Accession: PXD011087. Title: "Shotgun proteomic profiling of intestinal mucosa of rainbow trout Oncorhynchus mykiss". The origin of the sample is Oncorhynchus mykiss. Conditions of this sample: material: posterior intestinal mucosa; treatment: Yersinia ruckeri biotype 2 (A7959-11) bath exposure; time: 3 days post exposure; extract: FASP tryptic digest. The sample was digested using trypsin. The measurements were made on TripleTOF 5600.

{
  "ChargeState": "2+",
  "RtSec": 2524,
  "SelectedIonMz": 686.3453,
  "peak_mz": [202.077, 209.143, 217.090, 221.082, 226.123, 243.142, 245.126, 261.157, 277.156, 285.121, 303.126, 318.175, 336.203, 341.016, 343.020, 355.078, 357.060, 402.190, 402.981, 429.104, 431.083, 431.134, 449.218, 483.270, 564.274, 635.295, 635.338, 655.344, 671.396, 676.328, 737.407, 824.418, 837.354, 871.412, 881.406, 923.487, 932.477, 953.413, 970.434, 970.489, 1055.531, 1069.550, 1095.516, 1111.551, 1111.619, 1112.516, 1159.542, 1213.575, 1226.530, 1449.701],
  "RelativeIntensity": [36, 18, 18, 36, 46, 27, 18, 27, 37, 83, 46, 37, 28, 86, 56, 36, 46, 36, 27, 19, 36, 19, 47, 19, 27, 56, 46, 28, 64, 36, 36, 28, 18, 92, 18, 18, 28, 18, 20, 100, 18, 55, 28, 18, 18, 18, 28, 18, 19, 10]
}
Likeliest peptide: SNTVVHVWMGNK
Certainty: 0.99
Also possible: none
Modified residues: none
Elemental formula: C60H94N18O17S
Bonds covered: 7 of 11
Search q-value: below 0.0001
Observed mass: 1370.676 Da
Residues the ladder does not order: S1-T3, H6-V7, N11-K12
Peak assignments: 261.16 y2; 285.12 b3-H2O; 303.13 b3; 318.18 y3; 336.20 int. VVH; 449.22 y4; 635.30 y5; 737.41 b7; 871.41 y7; 923.49 b8; 970.49 y8; 1069.55 y9; 1111.55 b10